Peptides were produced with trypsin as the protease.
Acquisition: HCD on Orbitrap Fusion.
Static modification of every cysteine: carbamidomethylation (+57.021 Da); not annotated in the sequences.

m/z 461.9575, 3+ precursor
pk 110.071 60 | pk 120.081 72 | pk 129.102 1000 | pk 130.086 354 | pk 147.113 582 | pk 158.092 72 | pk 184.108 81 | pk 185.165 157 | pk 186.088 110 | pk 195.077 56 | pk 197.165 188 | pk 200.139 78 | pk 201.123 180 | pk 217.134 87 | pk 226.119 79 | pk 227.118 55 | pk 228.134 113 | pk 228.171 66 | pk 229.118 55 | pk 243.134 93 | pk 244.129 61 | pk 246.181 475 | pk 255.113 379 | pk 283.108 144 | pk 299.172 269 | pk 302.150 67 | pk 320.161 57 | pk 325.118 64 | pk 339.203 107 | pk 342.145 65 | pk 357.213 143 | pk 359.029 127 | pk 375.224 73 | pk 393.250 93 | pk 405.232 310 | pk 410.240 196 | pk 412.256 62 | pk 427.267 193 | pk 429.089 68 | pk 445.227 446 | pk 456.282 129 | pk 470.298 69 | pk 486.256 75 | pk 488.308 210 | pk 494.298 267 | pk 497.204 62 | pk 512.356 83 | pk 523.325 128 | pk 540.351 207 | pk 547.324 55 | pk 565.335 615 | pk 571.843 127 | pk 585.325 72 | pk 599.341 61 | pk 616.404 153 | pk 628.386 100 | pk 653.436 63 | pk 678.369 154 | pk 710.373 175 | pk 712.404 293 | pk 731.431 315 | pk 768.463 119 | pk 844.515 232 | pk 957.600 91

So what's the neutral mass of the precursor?
Neutral mass = 3 × (m/z − 1.00728) = 1382.851 Da.

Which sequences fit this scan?
KINALLDKLEVK, 0.99

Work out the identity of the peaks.
129.10 y1-18; 147.11 y1; 246.18 y2; 130.09 y1-17; 731.43 y6; 299.17 internal INA; 844.52 y7; 488.31 y4; 540.35 b5; 410.24 b4-17; 427.27 b4; 616.40 y5; 357.21 y3-18; 456.28 prec-17^3; 523.33 b5-17; 571.84 y10^2; 768.46 b7; 339.20 b3-17; 628.39 y11^2; 957.60 y8; 512.36 a5; 486.26 internal DKLE; 375.22 y3; 470.30 y4-18; 228.17 y2-18; 653.44 b6; 412.26 internal INAL

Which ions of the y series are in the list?
y1, y2, y3, y4, y5, y6, y7, y8, y10 and y11.

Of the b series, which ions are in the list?
b4, b5, b6 and b7.